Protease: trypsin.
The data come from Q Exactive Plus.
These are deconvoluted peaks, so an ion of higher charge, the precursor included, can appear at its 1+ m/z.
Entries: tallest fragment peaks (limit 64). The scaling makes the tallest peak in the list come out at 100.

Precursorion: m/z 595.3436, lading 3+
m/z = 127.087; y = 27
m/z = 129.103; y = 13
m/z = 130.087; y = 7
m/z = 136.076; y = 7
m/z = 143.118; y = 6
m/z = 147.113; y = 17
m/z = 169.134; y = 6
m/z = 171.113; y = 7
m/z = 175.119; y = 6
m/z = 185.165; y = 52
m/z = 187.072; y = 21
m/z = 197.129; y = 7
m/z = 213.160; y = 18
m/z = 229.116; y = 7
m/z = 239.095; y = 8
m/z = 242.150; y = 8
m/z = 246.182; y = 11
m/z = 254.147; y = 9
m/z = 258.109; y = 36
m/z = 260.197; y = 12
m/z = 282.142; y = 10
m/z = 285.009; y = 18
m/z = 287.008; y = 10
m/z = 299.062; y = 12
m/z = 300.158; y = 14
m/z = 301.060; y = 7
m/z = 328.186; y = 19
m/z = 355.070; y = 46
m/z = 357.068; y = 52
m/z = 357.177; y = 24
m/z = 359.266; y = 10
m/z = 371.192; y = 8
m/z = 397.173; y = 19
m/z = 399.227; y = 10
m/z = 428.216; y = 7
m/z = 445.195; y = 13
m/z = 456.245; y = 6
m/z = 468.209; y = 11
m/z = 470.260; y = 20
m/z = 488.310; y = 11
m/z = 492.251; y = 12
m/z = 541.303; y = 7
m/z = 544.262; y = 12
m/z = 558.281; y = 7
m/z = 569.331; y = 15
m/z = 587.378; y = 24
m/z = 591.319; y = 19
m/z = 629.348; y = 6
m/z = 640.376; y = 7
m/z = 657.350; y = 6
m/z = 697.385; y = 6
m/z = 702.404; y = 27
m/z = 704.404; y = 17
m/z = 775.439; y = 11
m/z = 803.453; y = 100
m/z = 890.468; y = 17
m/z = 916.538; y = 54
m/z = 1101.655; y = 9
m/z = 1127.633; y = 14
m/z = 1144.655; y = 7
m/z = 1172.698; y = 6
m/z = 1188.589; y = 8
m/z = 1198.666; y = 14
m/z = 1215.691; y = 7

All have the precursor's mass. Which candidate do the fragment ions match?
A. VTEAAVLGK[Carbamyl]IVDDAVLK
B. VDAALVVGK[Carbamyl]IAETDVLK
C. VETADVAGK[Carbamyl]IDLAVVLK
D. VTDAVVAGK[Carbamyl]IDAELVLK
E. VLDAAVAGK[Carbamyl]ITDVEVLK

Candidate E. Matched b and y ions stand at 3 for A, 9 for B, 4 for C, 3 for D and 16 for E.

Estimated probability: 90%
Identified fragments: [(147.113, "y1"), (260.197, "y2"), (359.266, "y3"), (488.310, "y4"), (587.378, "y5"), (702.404, "y6"), (803.453, "y7"), (916.538, "y8"), (1144.655, "y10"), (1215.691, "y11"), (213.160, "b2"), (328.186, "b3"), (399.227, "b4"), (470.260, "b5"), (569.331, "b6"), (697.385, "b8"), (129.103, "y1-H2O"), (130.087, "y1-NH3"), (1127.633, "y10-NH3"), (1198.666, "y11-NH3"), (185.165, "a2"), (143.118, "int AV-CO"), (171.113, "int AV"), (187.072, "int DA"), (229.116, "int LD"), (242.150, "int AAV"), (258.109, "int DAA"), (300.158, "int LDA"), (357.177, "int DAAV"), (371.192, "int LDAA"), (445.195, "int TDVE")]